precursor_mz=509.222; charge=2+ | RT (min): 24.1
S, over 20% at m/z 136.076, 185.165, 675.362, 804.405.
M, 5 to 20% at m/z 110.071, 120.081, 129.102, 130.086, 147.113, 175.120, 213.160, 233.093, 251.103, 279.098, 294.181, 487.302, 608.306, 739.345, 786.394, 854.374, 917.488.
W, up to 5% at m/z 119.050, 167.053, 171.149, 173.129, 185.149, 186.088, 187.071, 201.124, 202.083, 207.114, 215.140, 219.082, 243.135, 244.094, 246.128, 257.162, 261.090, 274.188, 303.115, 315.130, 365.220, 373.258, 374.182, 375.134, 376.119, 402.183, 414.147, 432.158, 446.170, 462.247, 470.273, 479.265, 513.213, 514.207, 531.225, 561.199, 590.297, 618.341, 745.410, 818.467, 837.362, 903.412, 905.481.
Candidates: {"YDMENAFK": "99%"}
Theoretical neutral mass: 1016.4273 Da
Bonds covered: 7 of 7
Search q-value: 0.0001
Precursor neutral mass: 1016.429 Da
Residues whose order the peaks leave open: none
Peaks accounted for:
imm Y	136.076
y7	854.374
y6	739.345
a2	251.103
imm F	120.081
y1-H2O	129.102
y1	147.113
b2	279.098
y5	608.306
y1-NH3	130.086
y2	294.181
y4	479.265
y3	365.220
int. MENA	446.170
int. MEN	375.134
y5-H2O	590.297
int. DME	376.119
b2-H2O	261.090
int. ENA	315.130

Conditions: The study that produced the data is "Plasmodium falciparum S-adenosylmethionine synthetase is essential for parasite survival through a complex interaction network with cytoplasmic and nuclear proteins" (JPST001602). Conditions of this sample: organism: Plasmodium falciparum; strain: NF54; extract: streptavidin pull-down of biotinylated proteins; method: nanoLC-MS/MS Orbitrap Exploris 480 DDA positive mode. Protein cleavage by trypsin. Spectra were acquired by HCD fragmentation.